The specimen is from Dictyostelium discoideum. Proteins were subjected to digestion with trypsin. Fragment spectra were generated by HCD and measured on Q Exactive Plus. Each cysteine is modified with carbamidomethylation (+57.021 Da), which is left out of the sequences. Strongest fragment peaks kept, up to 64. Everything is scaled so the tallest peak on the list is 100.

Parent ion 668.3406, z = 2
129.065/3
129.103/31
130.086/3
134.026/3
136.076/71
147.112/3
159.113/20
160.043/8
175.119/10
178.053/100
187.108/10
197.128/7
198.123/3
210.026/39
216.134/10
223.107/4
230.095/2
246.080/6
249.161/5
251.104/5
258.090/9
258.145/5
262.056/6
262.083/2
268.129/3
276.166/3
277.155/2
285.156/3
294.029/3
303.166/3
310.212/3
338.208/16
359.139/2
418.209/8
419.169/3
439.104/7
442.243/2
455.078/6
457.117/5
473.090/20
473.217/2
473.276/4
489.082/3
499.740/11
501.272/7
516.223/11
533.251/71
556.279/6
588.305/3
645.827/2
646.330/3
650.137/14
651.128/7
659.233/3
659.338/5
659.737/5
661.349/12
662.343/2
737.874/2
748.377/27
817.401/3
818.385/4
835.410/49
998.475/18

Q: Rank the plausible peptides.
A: [-17.0265]-QILYSSKPCTR
Chance of being right: 99%

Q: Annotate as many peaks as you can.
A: 136.076 (immonium Y) | 533.251 (y4) | 835.410 (y7) | 748.377 (y6) | 998.475 (y8) | 338.208 (b3) | 661.349 (y5) | 516.223 (y4-NH3) | 499.740 (y8++) | 216.134 (internal SK) | 175.119 (y1) | 258.090 (internal PC) | 418.209 (y7++) | 197.128 (a2) | 501.272 (b4) | 556.279 (y9++) | 249.161 (internal LY-CO) | 251.104 (internal YS) | 659.338 (precursor-H2O++) | 818.385 (y7-NH3) | 223.107 (internal YS-CO) | 473.276 (a4) | 310.212 (a3) | 303.166 (internal SSK) | 419.169 (y3-NH3) | 276.166 (y2) | 588.305 (b5) | 285.156 (internal SSK-H2O) | 198.123 (internal SK-H2O) | 817.401 (y7-H2O) | 359.139 (internal PCT) | 230.095 (internal PC-CO) | 277.155 (internal LY) | 473.217 (internal SKPC) | 262.083 (internal CT)

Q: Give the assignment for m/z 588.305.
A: Identity of m/z 588.305: b5 - the first 5 residues (QILYS), charge 1+.

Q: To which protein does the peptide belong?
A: Comitin (comA, Q03380), residues 116 to 126.